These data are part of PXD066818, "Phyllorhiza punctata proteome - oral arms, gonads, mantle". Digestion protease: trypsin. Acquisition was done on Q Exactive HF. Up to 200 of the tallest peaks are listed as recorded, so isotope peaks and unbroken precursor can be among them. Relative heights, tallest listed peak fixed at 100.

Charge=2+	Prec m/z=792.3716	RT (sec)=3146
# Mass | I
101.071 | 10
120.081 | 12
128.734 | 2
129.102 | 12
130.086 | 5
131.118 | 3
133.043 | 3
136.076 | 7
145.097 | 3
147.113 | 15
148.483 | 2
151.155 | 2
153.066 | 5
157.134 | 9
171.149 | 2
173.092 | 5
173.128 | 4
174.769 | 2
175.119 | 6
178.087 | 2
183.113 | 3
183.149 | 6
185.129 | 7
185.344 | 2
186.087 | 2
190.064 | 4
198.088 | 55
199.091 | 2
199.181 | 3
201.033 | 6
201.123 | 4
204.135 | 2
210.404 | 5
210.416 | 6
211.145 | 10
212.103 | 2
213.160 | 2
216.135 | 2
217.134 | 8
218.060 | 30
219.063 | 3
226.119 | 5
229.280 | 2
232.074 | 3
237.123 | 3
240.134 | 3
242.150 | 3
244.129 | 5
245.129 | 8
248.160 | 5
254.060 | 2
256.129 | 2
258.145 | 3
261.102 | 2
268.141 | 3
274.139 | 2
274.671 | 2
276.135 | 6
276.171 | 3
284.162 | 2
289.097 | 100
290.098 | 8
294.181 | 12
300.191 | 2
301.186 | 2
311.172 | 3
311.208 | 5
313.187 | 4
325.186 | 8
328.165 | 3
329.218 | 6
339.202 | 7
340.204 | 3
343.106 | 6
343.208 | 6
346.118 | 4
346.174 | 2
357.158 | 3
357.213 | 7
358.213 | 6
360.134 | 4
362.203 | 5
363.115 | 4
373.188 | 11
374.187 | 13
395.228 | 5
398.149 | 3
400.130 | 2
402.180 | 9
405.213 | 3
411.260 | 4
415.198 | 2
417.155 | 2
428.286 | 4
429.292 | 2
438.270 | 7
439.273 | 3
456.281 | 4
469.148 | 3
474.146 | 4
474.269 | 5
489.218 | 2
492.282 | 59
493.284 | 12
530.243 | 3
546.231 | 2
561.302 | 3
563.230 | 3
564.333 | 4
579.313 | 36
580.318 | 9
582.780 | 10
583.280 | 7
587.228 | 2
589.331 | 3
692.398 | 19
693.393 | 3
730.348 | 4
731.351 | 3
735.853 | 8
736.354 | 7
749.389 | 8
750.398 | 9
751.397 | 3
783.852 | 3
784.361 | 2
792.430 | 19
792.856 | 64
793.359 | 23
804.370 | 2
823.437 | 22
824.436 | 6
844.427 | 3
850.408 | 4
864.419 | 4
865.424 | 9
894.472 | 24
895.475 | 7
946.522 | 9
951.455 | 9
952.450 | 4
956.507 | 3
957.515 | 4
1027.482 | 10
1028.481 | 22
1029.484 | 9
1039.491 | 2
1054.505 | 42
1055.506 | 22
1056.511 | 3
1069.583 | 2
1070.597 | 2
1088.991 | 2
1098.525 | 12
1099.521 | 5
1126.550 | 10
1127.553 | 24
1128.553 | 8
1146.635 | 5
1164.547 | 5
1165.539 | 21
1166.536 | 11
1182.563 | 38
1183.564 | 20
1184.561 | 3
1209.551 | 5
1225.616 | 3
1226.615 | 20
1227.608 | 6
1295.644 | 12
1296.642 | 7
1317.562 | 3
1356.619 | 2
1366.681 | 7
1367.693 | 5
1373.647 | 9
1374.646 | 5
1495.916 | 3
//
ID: GC(+57.02)ALQC(+57.02)AMLSPTFK
Confidence: 99%
Formula: C67H110N18O20S3 | Precursor error: -1.2 ppm | Explained intensity: 50% | Cleavages seen: 12 of 13 | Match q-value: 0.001 | Order taken from the database: G1-C2
Peaks accounted for:
- 289.10: b3
- 492.28: y4
- 1054.51: y9
- 1182.56: y10
- 579.31: y5
- 218.06: b2
- 894.47: y8
- 1055.51: y9 iso1
- 823.44: y7
- 1165.54: y10-NH3
- 1183.56: y10 iso1
- 692.40: y6
- 147.11: y1
- 374.19: a4
- 1295.64: y11
- 493.28: y4 iso1
- 129.10: y1-H2O
- 294.18: y2
- 120.08: imm F
- 1166.54: y10-NH3 iso1
- 101.07: imm Q
- 582.78: y10-H2O 2+
- 580.32: y5 iso1
- 157.13: AL-CO internal
- 402.18: b4
- 290.10: b3 iso1
- 1296.64: y11 iso1
- 1366.68: y12
- 895.48: y8 iso1
- 185.13: AL internal
- 583.28: y10-H2O 2+ iso1
- 824.44: y7 iso1
- 474.27: y4-H2O
- 130.09: y1-NH3
- 395.23: y3
- 1367.69: y12 iso1
- 1164.55: y10-H2O
- 313.19: ALQ internal
- 201.12: LS internal
- 363.12: C(+57.02)AM internal
- 190.06: a2
- 173.13: LS-CO internal
- 360.13: QC(+57.02)A internal
- 561.30: y5-H2O
- 232.07: C(+57.02)A internal
- 242.15: LQ internal
- 530.24: b5
- 133.04: imm C(cam)
- 183.11: LS-H2O internal
- 1056.51: y9 iso2
- 1184.56: y10 iso2
- 276.17: y2-H2O
- 783.85: precursor-NH3 2+
- 219.06: b2 iso1
- 328.17: PTF-H2O internal
- 261.10: a3
- 346.17: PTF internal